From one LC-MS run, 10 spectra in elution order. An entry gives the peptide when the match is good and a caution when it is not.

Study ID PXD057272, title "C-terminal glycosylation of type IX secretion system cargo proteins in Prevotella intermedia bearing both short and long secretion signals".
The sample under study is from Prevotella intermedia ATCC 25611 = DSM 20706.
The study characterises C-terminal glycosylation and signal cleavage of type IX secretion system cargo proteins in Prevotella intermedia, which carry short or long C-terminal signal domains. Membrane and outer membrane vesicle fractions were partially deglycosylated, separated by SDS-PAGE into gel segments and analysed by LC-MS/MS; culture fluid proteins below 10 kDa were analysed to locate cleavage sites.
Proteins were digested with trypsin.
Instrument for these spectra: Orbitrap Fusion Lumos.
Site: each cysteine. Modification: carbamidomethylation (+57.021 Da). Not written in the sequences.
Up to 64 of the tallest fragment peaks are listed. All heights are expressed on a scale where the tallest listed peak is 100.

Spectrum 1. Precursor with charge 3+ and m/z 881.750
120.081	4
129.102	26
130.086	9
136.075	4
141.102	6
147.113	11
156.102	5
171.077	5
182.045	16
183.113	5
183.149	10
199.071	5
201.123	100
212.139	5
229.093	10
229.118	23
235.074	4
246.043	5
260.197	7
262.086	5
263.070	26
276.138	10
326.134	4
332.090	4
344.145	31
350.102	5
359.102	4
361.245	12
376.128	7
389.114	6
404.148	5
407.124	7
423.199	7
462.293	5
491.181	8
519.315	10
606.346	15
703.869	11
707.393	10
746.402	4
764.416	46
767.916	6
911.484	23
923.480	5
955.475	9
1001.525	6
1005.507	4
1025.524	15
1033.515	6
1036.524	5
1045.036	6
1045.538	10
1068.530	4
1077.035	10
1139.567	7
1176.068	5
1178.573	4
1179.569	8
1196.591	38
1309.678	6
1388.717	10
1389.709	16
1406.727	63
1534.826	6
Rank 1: DIDMSSVN[Deamidated]NMKPIGNNFGTSGTTLK isolated at M+1
Conf.: tentative, 50%
Close rivals: DIDMSSVNN[Deamidated]MKPIGNNFGTSGTTLK isolated at M+1 (tentative, 40%)
Protein's organism: Prevotella intermedia
Peak annotations (best match): immonium F at 120.081; y1-H2O at 129.102; y1-NH3 at 130.086; y1 at 147.113; a2 at 201.123; int. NN at 229.093; b2 at 229.118; y2 at 260.197; b3-H2O at 326.134; b3 at 344.145; y3 at 361.245; y4 at 462.293; y5 at 519.315; y6 at 606.346; y14 2+ at 703.869; y7 at 707.393; y8-H2O at 746.402; y8 at 764.416; y15 2+ at 767.916; y9 at 911.484; y10 at 1025.524; y11 at 1139.567; y12-H2O at 1178.573; y12-NH3 at 1179.569; y12 at 1196.591; y13 at 1309.678; y14-H2O at 1388.717; y14-NH3 at 1389.709; y14 at 1406.727; y15 at 1534.826

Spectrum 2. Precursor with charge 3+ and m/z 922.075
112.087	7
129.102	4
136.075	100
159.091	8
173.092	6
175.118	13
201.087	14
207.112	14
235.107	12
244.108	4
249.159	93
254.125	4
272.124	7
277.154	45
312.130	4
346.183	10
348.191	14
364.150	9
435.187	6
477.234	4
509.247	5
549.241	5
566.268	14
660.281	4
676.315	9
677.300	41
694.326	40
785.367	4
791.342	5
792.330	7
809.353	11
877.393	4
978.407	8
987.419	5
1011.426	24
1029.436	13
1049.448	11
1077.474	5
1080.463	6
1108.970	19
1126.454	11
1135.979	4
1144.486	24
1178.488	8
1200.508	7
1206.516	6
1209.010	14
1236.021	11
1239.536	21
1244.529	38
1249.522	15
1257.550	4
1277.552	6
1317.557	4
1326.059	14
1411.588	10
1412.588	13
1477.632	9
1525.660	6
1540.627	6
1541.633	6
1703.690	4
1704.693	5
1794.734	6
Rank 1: IYAEAGWNRYEGDLD[Dehydrated]GYDQGYGNR
Conf.: fair, 70%
Close rivals: IYAEAGWNRYEGDLDGYD[Dehydrated]QGYGNR (speculative, 10%)
These differ only in where the modification sits.
Peak annotations (best match): immonium R-NH3 at 112.087; immonium Y at 136.075; immonium W at 159.091; int. AE-CO at 173.092; y1 at 175.118; int. AE at 201.087; int. YA-CO at 207.112; int. YA at 235.107; int. GW at 244.108; a2 at 249.159; int. AEA at 272.124; b2 at 277.154; y3 at 346.183; b3 at 348.191; int. YAE at 364.150; int. YAEA at 435.187; b4 at 477.234; y4 at 509.247; y5-NH3 at 549.241; y5 at 566.268; y6-NH3 at 677.300; y6 at 694.326; y7-H2O at 791.342; y7-NH3 at 792.330; y7 at 809.353; y17-H2O 2+ at 978.407; y17 2+ at 987.419; y9-H2O at 1011.426; y9 at 1029.436; y18 2+ at 1080.463; y19 2+ at 1108.970; y10 at 1126.454; y20-NH3 2+ at 1135.979; y20 2+ at 1144.486; y21-NH3 2+ at 1200.508; y21 2+ at 1209.010; y22-NH3 2+ at 1236.021; y11 at 1239.536; y22 2+ at 1244.529; y23-NH3 2+ at 1317.557; y23 2+ at 1326.059; y13 at 1411.588; y13 isotope at 1412.588; b13 at 1525.660; y14 at 1540.627; y14 isotope at 1541.633; y15 at 1703.690; y15 isotope at 1704.693

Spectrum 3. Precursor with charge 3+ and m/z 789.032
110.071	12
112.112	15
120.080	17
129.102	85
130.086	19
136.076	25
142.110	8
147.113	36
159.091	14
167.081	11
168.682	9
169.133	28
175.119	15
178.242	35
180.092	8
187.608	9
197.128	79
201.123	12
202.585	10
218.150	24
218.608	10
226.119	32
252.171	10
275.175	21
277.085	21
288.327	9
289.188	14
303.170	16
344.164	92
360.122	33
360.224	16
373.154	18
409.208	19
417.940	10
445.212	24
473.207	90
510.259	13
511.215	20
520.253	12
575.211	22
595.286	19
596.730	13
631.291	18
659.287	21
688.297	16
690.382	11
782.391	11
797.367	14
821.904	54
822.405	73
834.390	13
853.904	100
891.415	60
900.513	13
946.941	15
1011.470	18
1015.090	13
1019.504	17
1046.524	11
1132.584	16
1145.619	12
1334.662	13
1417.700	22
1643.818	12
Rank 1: [Acetyl]-LGMEWPQM[Oxidation]SDLKGWQCAAAK
Conf.: good, 85%
Close rivals: [Acetyl]-LGMEWP[Oxidation]QMSDLKGWQCAAAK (speculative, 5%)
These differ only in where the modification sits.
Calculated monoisotopic mass: 2364.0701 Da
Peak annotations (best match): y1-H2O at 129.102; y1-NH3 at 130.086; y1 at 147.113; immonium W at 159.091; y2-NH3 at 201.123; y2 at 218.150; int. PQ at 226.119; y3 at 289.188; b3 at 344.164; y4 at 360.224; int. PQM[Oxidation] at 373.154; a4 at 445.212; b4 at 473.207; y9 2+ at 510.259; y5 at 520.253; int. PQM[Oxidation]SD at 575.211; y6-NH3 at 631.291; b5 at 659.287; int. PQM[Oxidation]SDL at 688.297; y15-CH4SO 2+ at 821.904; y15-CH4SO 2+ isotope at 822.405; y7 at 834.390; y15 2+ at 853.904; y8 at 891.415; y16 2+ at 946.941; y17 2+ at 1011.470; y9 at 1019.504; y10 at 1132.584; y12 at 1334.662; y13-CH4SO at 1417.700

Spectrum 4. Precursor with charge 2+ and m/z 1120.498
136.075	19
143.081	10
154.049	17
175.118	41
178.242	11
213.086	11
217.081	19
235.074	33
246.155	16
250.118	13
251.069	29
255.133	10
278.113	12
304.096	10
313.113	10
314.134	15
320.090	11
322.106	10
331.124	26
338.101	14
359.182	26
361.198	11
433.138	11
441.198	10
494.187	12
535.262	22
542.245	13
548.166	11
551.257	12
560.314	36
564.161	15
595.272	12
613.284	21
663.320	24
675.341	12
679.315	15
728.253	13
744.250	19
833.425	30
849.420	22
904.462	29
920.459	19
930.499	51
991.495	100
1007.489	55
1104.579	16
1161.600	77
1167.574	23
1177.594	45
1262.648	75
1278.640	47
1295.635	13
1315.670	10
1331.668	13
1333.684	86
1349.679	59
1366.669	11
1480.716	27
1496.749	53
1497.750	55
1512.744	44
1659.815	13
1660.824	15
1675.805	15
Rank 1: SM[Dioxidation]SENYYATGLSAGIQSSWR
Conf.: tentative, 45%
Close rivals: SM[Dioxidation]SENYYATGISAGIQSSWR (tentative, 45%)
I/L variants: identical fragment masses.
Peak annotations (best match): immonium Y at 136.075; y1 at 175.118; int. SE at 217.081; int. NY-CO at 250.118; b2 at 251.069; int. NY at 278.113; int. SEN-H2O at 313.113; b3-H2O at 320.090; int. SEN at 331.124; b3 at 338.101; y2 at 361.198; int. SENY at 494.187; y4 at 535.262; b5-NH3 at 564.161; y5 at 663.320; b6 at 744.250; y7 at 833.425; y8 at 904.462; y9 at 991.495; y10 at 1104.579; y11 at 1161.600; y12 at 1262.648; y13-H2O at 1315.670; y13 at 1333.684; y14 at 1496.749; y14 isotope at 1497.750; y15 at 1659.815; y15 isotope at 1660.824

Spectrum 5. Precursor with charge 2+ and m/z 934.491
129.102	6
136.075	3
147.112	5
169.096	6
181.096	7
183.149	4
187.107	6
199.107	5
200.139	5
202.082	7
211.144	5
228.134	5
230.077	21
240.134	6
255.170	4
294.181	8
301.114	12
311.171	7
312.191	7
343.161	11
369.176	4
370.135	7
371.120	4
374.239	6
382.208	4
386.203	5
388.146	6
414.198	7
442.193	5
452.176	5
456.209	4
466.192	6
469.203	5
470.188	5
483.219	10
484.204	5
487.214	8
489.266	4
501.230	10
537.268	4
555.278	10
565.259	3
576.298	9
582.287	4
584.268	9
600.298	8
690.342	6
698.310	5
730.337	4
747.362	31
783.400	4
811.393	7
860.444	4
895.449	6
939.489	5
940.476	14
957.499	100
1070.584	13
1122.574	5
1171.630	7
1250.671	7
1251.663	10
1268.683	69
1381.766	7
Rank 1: VSAN[Deamidated]NLPTLPIGNSDNLK
Conf.: tentative, 55%
Close rivals: VSANN[Deamidated]LPTLPIGNSDNLK (tentative, 45%)
These differ only in where the modification sits.
Peak annotations (best match): y1-H2O at 129.102; y1 at 147.112; b2-H2O at 169.096; int. PT-H2O at 181.096; int. LP-CO at 183.149; b2 at 187.107; int. PT at 199.107; int. NL-CO at 200.139; int. NS at 202.082; int. LP at 211.144; int. NL at 228.134; int. N[Deamidated]N at 230.077; b3-H2O at 240.134; int. LPT-H2O at 294.181; int. AN[Deamidated]N at 301.114; int. LPT at 312.191; int. N[Deamidated]NL at 343.161; y3 at 374.239; int. PIGN at 382.208; int. SAN[Deamidated]N at 388.146; int. AN[Deamidated]NL at 414.198; b5-H2O at 469.203; b5-NH3 at 470.188; b5 at 487.214; y4 at 489.266; y5 at 576.298; b6-H2O at 582.287; int. PIGNSD at 584.268; b6 at 600.298; y6 at 690.342; y7-NH3 at 730.337; y7 at 747.362; y8 at 860.444; y9-H2O at 939.489; y9-NH3 at 940.476; y9 at 957.499; y10 at 1070.584; y11 at 1171.630; y12-H2O at 1250.671; y12-NH3 at 1251.663; y12 at 1268.683; y13 at 1381.766

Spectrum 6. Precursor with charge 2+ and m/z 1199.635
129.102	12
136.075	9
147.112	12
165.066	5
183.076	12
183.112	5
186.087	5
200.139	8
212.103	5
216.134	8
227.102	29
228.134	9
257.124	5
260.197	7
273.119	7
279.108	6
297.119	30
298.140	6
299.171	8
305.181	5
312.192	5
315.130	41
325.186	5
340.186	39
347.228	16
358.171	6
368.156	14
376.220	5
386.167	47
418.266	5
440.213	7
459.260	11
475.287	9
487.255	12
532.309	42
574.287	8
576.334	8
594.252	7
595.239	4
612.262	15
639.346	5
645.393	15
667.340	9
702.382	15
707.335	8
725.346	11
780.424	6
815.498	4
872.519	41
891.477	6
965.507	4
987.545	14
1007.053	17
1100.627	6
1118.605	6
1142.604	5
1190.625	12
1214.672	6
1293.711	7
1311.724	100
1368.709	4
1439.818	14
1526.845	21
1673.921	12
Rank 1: [Acetyl]-ASNAPELFSKPNIDGGLIGGASLK
Conf.: good, 90%
Calculated monoisotopic mass: 2397.2540 Da
Protein's organism: Prevotella intermedia
Peak annotations: y1-H2O at 129.102; y1 at 147.112; b2-H2O at 183.076; int. NA at 186.087; int. NI-CO at 200.139; int. PN at 212.103; int. SK at 216.134; int. PE at 227.102; int. NI at 228.134; y2 at 260.197; int. SNA at 273.119; b3-H2O at 297.119; int. APE at 298.140; int. IGGA at 299.171; b3 at 315.130; int. PNI at 325.186; int. PEL at 340.186; y3 at 347.228; a4 at 358.171; b4-H2O at 368.156; b4 at 386.167; y4 at 418.266; int. PNID at 440.213; y5 at 475.287; int. PELF at 487.255; y6 at 532.309; int. PELFS at 574.287; b6-H2O at 594.252; b6-NH3 at 595.239; b6 at 612.262; y7 at 645.393; int. PELFSK at 702.382; b7-H2O at 707.335; b7 at 725.346; y9 at 815.498; y10 at 872.519; y11 at 987.545; y20 2+ at 1007.053; y12 at 1100.627; precursor-H2O 2+ at 1190.625; y13 at 1214.672; y14-H2O at 1293.711; y14 at 1311.724; y15 at 1439.818; y16 at 1526.845; y17 at 1673.921

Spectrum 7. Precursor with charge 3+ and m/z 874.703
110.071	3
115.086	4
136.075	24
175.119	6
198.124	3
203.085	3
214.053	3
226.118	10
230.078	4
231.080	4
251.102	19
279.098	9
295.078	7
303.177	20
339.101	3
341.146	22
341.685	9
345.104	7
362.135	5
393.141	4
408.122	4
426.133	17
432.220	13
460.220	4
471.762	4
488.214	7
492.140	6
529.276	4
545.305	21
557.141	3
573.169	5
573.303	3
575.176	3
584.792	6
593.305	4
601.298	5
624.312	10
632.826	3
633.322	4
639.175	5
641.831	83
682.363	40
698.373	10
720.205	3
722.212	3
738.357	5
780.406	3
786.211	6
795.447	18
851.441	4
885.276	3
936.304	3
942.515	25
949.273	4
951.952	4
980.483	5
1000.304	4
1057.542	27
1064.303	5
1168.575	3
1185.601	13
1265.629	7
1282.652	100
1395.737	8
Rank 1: DYM[Oxidation]MM[Dioxidation]DNDYLPQDFLHLEQR
Conf.: tentative, 55%
Close rivals: DYM[Oxidation]M[Dioxidation]MDNDYLPQDFLHLEQR (speculative, 30%)
These differ only in where the modification sits.
Peak annotations (best match): immonium H at 110.071; immonium Y at 136.075; y1 at 175.119; int. PQ-CO at 198.124; int. PQ at 226.118; int. DN at 230.078; a2 at 251.102; b2 at 279.098; int. MM[Dioxidation] at 295.078; y2 at 303.177; int. PQD at 341.146; y5 2+ at 341.685; int. DND at 345.104; b3-CH4SO at 362.135; int. NDY at 393.141; b3-H2O at 408.122; b3 at 426.133; y3 at 432.220; y7 2+ at 471.762; int. PQDF at 488.214; y8 2+ at 529.276; y4 at 545.305; int. M[Oxidation]MM[Dioxidation]D at 557.141; y9-NH3 2+ at 584.792; y9 2+ at 593.305; int. PQDFL at 601.298; y10-H2O 2+ at 632.826; y10-NH3 2+ at 633.322; y10 2+ at 641.831; y5 at 682.363; y11 2+ at 698.373; b5 at 720.205; int. PQDFLH at 738.357; y6 at 795.447; b7-CH4SO at 885.276; y7 at 942.515; b7 at 949.273; y15 2+ at 951.952; b8-CH4SO at 1000.304; y8 at 1057.542; b8 at 1064.303; y9-NH3 at 1168.575; y9 at 1185.601; y10-NH3 at 1265.629; y10 at 1282.652; y11 at 1395.737

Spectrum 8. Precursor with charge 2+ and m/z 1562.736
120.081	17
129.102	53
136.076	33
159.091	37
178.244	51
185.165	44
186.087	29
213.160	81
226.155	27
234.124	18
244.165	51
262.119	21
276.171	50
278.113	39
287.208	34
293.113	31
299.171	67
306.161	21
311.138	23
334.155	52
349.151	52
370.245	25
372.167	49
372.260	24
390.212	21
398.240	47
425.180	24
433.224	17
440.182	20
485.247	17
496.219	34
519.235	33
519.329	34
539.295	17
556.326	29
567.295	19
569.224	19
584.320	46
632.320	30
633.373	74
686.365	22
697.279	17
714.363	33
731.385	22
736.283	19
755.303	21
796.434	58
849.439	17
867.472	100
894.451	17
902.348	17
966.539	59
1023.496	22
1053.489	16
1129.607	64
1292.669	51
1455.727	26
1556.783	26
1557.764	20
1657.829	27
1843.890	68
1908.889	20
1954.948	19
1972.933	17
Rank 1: VLGQWFYEEQ[Deamidated]GETTYYYVAYNFKPK
Conf.: fair, 75%
Close rivals: VLGQWFYEEQGETTYYYVAYNFKPK isolated at M+1 (speculative, 15%)
Deamidation and a 13C precursor both add about 1 Da.
Peak annotations (best match): immonium F at 120.081; y1-H2O at 129.102; immonium Y at 136.076; immonium W at 159.091; a2 at 185.165; int. GQ at 186.087; b2 at 213.160; y2-H2O at 226.155; int. NF-CO at 234.124; y2 at 244.165; int. NF at 262.119; int. FK at 276.171; int. YN at 278.113; int. YE at 293.113; int. LGQ at 299.171; int. WF-CO at 306.161; int. FY at 311.138; int. WF at 334.155; int. AYN at 349.151; a4 at 370.245; int. GQW at 372.167; y3 at 372.260; int. NFK at 390.212; b4 at 398.240; int. YNF at 425.180; int. FYE at 440.182; int. AYNF at 496.219; int. GQWF at 519.235; y4 at 519.329; a5 at 556.326; b5-NH3 at 567.295; int. FYEE at 569.224; b5 at 584.320; y5 at 633.373; b6-NH3 at 714.363; b6 at 731.385; y6 at 796.434; y7 at 867.472; b7 at 894.451; y8 at 966.539; b8 at 1023.496; y9 at 1129.607; y10 at 1292.669; y11 at 1455.727; y12 at 1556.783; y13 at 1657.829; y15 at 1843.890; y16 at 1972.933

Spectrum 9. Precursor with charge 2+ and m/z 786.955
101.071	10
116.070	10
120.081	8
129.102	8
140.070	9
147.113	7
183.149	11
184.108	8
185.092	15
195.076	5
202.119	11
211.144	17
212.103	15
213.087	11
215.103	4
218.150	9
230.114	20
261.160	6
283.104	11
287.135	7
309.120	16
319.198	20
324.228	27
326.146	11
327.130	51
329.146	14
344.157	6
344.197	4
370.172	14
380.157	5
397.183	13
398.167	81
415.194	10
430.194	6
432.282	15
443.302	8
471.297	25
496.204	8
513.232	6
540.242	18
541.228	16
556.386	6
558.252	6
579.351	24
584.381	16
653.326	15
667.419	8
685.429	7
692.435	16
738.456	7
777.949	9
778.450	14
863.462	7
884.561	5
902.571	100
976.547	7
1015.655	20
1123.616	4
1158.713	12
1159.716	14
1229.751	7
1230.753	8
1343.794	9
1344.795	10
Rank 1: QTNAE[Methyl]IPIIFLTAK
Conf.: good, 90%
Calculated monoisotopic mass: 1571.8923 Da
Peak annotations: a1 at 101.071; immonium F at 120.081; y1-H2O at 129.102; y1 at 147.113; int. IP-CO at 183.149; a2 at 202.119; int. IP at 211.144; b2-H2O at 212.103; b2-NH3 at 213.087; int. AE[Methyl] at 215.103; y2 at 218.150; b2 at 230.114; int. IF at 261.160; int. TNA at 287.135; y3 at 319.198; int. IPI at 324.228; b3-H2O at 326.146; b3-NH3 at 327.130; int. NAE[Methyl] at 329.146; b3 at 344.157; b4-H2O at 397.183; b4-NH3 at 398.167; b4 at 415.194; int. TNAE[Methyl] at 430.194; y4 at 432.282; int. PIIF at 471.297; b5-H2O at 540.242; b5-NH3 at 541.228; b5 at 558.252; y5 at 579.351; int. PIIFL at 584.381; b6-H2O at 653.326; int. PIIFLT at 685.429; y6 at 692.435; precursor-H2O 2+ at 777.949; precursor-H2O 2+ isotope at 778.450; b8-H2O at 863.462; y8-H2O at 884.561; y8 at 902.571; b9-H2O at 976.547; y9 at 1015.655; b10-H2O at 1123.616; y10 at 1158.713; y10 isotope at 1159.716; y11 at 1229.751; y11 isotope at 1230.753; y12 at 1343.794; y12 isotope at 1344.795

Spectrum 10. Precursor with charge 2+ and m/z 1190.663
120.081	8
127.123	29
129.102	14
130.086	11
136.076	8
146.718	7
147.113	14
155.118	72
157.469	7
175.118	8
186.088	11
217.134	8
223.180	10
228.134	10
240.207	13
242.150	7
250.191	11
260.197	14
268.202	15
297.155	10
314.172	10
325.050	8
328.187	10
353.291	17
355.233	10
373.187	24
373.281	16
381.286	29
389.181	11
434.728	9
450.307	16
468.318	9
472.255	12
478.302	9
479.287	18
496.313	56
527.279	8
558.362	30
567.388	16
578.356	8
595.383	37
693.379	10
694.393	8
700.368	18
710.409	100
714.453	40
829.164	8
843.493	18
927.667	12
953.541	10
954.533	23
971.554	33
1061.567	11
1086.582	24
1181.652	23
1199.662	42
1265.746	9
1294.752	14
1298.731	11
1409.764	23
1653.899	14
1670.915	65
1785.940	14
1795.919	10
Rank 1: [Delta:H(2)C(2)]-KILDVDPFQVLDQEGVGQLIK
Conf.: good, 90%
Calculated monoisotopic mass: 2379.3050 Da
Peak annotations: immonium F at 120.081; a1 at 127.123; y1-H2O at 129.102; y1-NH3 at 130.086; y1 at 147.113; b1 at 155.118; int. GQ at 186.088; int. QV at 228.134; a2 at 240.207; int. QL at 242.150; b2-H2O at 250.191; y2 at 260.197; b2 at 268.202; int. LDV at 328.187; a3 at 353.291; int. QLI at 355.233; int. PFQ at 373.187; y3 at 373.281; b3 at 381.286; a4 at 468.318; int. PFQV at 472.255; b4-H2O at 478.302; b4-NH3 at 479.287; b4 at 496.313; y5 at 558.362; a5 at 567.388; b5-NH3 at 578.356; b5 at 595.383; b6-NH3 at 693.379; int. PFQVLD at 700.368; b6 at 710.409; y7 at 714.453; y8 at 843.493; y9-H2O at 953.541; b8 at 954.533; y9 at 971.554; y10 at 1086.582; b10 at 1181.652; y11 at 1199.662; b11 at 1294.752; y12 at 1298.731; b12 at 1409.764; y15-NH3 at 1653.899; y15 at 1670.915; y16 at 1785.940